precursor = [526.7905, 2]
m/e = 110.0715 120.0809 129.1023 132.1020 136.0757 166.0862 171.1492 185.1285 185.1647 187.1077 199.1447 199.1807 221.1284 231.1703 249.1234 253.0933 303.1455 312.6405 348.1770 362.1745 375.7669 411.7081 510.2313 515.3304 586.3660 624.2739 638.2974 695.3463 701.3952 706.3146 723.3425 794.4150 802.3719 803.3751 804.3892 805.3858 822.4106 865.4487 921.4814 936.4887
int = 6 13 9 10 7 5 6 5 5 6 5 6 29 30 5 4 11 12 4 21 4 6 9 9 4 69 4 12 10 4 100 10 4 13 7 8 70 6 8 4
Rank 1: HDSGLNVVVL (very high)
Elemental formula: C46H77N13O15
Monoisotopic mass: 1051.5662 Da
Precursor mass error: +0.2 ppm
Share of listed intensity explained: 70%
Bond coverage: 6 of 9
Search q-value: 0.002
Species: Homo sapiens
Order taken from the database: H1-D2, S3-L5
What each peak is: 723.34 b7, 822.41 b8, 624.27 b6, 231.17 y2, 362.17 b7^2, 312.64 b6^2, 695.35 a7, 132.10 y1, 794.42 a8, 510.23 b5, 805.39 b8-NH3, 921.48 b9, 110.07 Imm-H, 171.15 internal-VV-CO, 411.71 b8^2, 199.14 internal-VV, 706.31 b7-NH3, 253.09 b2

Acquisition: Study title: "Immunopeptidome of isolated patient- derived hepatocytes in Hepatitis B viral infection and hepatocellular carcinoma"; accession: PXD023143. Sample: Homo sapiens. Sample conditions: extract: HLA-I bound peptides (immunoprecipitation). The spectra come from peptides that were not subjected to protease digestion. Spectra from Orbitrap Fusion Lumos, fragmentation method HCD.